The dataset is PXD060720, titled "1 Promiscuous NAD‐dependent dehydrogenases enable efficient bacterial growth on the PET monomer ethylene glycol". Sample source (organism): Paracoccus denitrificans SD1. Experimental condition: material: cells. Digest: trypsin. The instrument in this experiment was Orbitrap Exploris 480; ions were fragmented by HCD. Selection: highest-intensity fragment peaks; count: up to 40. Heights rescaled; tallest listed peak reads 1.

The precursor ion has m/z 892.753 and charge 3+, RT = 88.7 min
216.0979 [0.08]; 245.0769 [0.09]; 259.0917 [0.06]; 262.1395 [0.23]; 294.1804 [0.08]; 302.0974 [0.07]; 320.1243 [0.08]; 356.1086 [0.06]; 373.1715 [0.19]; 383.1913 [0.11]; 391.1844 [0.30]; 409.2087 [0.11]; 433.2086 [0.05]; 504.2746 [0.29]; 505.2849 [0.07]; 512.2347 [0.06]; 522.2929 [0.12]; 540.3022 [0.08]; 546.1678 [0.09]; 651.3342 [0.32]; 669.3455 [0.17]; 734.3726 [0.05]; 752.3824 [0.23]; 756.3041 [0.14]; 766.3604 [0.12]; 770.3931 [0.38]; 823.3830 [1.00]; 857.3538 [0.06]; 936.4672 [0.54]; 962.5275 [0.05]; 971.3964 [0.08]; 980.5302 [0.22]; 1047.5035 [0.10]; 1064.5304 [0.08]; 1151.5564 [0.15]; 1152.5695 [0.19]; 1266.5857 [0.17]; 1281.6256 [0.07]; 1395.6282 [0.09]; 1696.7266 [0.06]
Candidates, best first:
1) EPISLETPIGDEEDSQLGDFIEDK - very strong, 98%
Theoretical neutral mass: 2675.2338 Da; Intensity explained: 86%; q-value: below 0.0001; Source protein: RNA polymerase sigma factor RpoD (rpoD, A1B9E4); Protein positions: 554-577; Observed mass: 2675.237 Da; Stretches of unproven order: E1-L5, P8-I9, G10-D11, F20-I21, D23-K24
Ion assignments: {"216.0979": "int. SQ", "245.0769": "int. DE", "259.0917": "int. EE", "262.1395": "y2", "302.0974": "int. GDE", "320.1243": "int. GDF", "373.1715": "y3-H2O", "383.1913": "int. PIGD", "391.1844": "y3", "409.2087": "b4-H2O", "433.2086": "int. LGDF", "512.2347": "int. PIGDE", "522.2929": "b5-H2O", "540.3022": "b5", "651.3342": "y5", "669.3455": "b6", "752.3824": "b7-H2O", "766.3604": "y6", "770.3931": "b7", "823.3830": "y7", "936.4672": "y8", "962.5275": "b9-H2O", "980.5302": "b9", "1047.5035": "y9-NH3", "1064.5304": "y9", "1151.5564": "y10", "1152.5695": "b11", "1266.5857": "y11", "1281.6256": "b12", "1395.6282": "y12", "1696.7266": "y15"}